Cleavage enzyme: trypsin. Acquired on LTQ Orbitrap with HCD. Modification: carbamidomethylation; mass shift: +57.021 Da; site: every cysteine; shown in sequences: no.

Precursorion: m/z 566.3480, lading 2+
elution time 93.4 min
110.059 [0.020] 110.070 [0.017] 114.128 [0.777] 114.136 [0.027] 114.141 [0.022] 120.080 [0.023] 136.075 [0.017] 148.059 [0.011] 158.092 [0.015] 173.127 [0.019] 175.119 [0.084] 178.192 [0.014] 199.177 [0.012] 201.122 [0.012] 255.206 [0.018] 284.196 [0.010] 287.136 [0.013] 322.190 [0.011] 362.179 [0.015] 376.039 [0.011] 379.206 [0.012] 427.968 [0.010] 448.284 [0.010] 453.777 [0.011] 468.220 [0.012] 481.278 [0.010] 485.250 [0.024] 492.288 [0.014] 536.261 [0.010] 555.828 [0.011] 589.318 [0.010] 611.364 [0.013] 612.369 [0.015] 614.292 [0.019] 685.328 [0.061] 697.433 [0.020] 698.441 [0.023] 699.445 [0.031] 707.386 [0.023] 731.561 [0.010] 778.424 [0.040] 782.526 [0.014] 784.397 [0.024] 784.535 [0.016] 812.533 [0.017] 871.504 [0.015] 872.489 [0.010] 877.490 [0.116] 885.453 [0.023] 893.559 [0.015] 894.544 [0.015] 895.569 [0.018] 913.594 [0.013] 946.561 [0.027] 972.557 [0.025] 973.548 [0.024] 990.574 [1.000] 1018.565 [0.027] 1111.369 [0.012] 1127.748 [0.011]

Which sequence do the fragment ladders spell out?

A neutral mass of 1130.681 Da follows from the precursor at m/z 566.3480 with charge 2+.

The y-ion series, read from the C-terminus, with a start of 19.018 (water plus a proton):
y1 175.119: +156.101 = R
y3 379.206: +204.087 = a mass that would fit F + G
y4 492.288: +113.082 = L/I
y6 707.386: +215.098 = a mass that would fit N + T, or Q + S
y7 778.424: +71.038 = A
y8 877.490: +99.066 = V
y9 990.574: +113.084 = L/I
Last y -> MH+ (whole peptide): 141.11 = L/I with the terminal +28.03

These singly charged ions give only part of the sequence: (+28.03)-LLVA<215.098>L<204.087>R. L is written for L/I.

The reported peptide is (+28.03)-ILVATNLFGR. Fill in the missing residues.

TN weighs 215.091, for the gap of 215.098.
FG weighs 204.090, for the gap of 204.087.
Whole peptide: calculated 1130.681 Da, measured 1130.681.

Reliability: very likely
Ions assigned: y9 990.57; a1 114.13; y8 877.49; y1 175.12; y7 778.42; y9-H2O 972.56; y9-NH3 973.55; y6 707.39; imm(F) 120.08; b2 255.21; y3-NH3 362.18; y1-NH3 158.09; y4 492.29; ATN internal 287.14; y3 379.21; y5-NH3 589.32; LVA internal 284.20